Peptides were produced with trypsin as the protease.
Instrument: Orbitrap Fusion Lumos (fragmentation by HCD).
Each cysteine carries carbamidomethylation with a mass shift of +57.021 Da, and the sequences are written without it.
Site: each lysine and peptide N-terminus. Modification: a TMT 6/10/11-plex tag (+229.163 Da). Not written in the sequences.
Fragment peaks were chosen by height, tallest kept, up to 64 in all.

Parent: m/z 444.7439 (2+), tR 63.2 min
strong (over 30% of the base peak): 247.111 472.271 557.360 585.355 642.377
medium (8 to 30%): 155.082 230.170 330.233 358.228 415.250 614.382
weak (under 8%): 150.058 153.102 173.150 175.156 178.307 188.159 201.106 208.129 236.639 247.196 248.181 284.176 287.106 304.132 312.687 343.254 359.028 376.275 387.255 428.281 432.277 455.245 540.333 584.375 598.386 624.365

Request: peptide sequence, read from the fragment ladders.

Precursor neutral mass is 887.473 Da (m/z 444.7439, charge state 2+).

y series, read from the C-terminus, starting from water plus a proton (19.018):
y1 150.058: +131.040 = M
y2 247.111: +97.053 = P
y3 304.132: +57.021 = G
Final y -> MH+: 584.35 = an unassigned stretch

In the b series, reading runs from the N-terminus and begins at a proton (1.007):
b1 358.228: +357.221 = Q with the terminal +229.16
b2 415.250: +57.022 = G
b3 472.271: +57.021 = G
b4 585.355: +113.084 = L/I
b5 642.377: +57.022 = G
From: last b ion; to: whole peptide (MH+ - H2O); difference: 228.09 = a gap that may be D + L/I, or E + V, or M + P, or N + N (this step gives no order)

Record: peptide QGGLGPM, matched; mass 887.474 Da, calculated. The masses do not tell L from I, so that choice is not read from the ladders.

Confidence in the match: almost certain, 99%
Marked peaks:
- y1, 150.058
- int(GP), 155.082
- cleaved tag, 230.170
- y2, 247.111
- y3, 304.132
- a1, 330.233
- b1, 358.228
- a2, 387.255
- b2, 415.250
- b3-17, 455.245
- b3, 472.271
- a4, 557.360
- b4, 585.355
- a5, 614.382
- b5-18, 624.365
- b5, 642.377